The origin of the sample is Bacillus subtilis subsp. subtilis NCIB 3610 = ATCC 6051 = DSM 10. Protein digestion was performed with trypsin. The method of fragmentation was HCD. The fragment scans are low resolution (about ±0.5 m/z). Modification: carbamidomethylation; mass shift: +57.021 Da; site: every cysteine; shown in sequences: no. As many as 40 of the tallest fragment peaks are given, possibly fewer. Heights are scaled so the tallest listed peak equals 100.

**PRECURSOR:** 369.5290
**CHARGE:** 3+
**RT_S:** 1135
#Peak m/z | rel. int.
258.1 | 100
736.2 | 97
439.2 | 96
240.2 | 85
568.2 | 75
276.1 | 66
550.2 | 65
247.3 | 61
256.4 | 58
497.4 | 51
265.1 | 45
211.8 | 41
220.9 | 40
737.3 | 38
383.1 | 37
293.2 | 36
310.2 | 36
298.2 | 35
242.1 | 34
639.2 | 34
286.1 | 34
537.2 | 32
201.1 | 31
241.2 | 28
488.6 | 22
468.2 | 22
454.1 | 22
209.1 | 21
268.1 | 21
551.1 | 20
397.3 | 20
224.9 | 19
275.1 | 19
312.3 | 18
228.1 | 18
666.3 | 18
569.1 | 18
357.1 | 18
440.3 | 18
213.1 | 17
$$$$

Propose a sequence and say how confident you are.
IKEPAEYEK
Posterior probability: 0.99

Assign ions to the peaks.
{"b2+": 242.1, "y2+": 276.1, "y3+": 439.2, "y3+ M+1": 440.3, "b4+": 468.2, "y8++": 497.4, "y4+": 568.2, "y4+ M+1": 569.1, "y5+": 639.2, "y6+": 736.2, "y6+ M+1": 737.3}

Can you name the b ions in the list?
b2 and b4.